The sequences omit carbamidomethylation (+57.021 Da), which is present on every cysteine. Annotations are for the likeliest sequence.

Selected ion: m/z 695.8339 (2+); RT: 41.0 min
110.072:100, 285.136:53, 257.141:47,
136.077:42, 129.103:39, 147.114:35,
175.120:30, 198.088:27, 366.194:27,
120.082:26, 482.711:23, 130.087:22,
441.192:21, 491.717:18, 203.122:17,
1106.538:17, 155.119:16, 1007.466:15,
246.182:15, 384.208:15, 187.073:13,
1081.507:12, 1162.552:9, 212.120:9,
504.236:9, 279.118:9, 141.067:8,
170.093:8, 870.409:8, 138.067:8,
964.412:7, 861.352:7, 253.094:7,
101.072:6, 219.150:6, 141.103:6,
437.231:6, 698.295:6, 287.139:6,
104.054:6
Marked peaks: 147.114 [y1 +K]; 246.182 [y2 +V]; 870.409 [y7]; 1007.466 [y8 +H]; 504.236 [y8 2+]; 1106.538 [y9 +V]; 285.136 [b2 +HF]; 384.208 [b3 +V]; 441.192 [b7 2+]; 491.717 [b8 2+ +T]; 129.103 [y1-H2O]; 130.087 [y1-NH3]; 366.194 [b3-H2O]; 964.412 [b8-H2O]; 482.711 [b8-H2O 2+]; 257.141 [a2]; 253.094 [internal HD]; 104.054 [immonium M]; 110.072 [immonium H]; 120.082 [immonium F]; 136.077 [immonium Y]
Best candidate: HFVHDMNTYVK
Certainty: 0.99
Runners-up: none close
Mods: none; Chemical formula: C63H91N17O17S; Theoretical neutral mass: 1389.6500 Da; Intensity explained: 72%; Cleavages seen: 7 of 10; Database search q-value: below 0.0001; Taxon: Candida albicans; Stretches of unproven order: H1-F2, D5-N7

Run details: Origin (species): Candida albicans. Sample conditions: material: isolated mitochondria; extract: FASP trypsin digest. Proteolysis was carried out with trypsin. Spectra were acquired by HCD fragmentation; the instrument was LTQ Orbitrap Elite.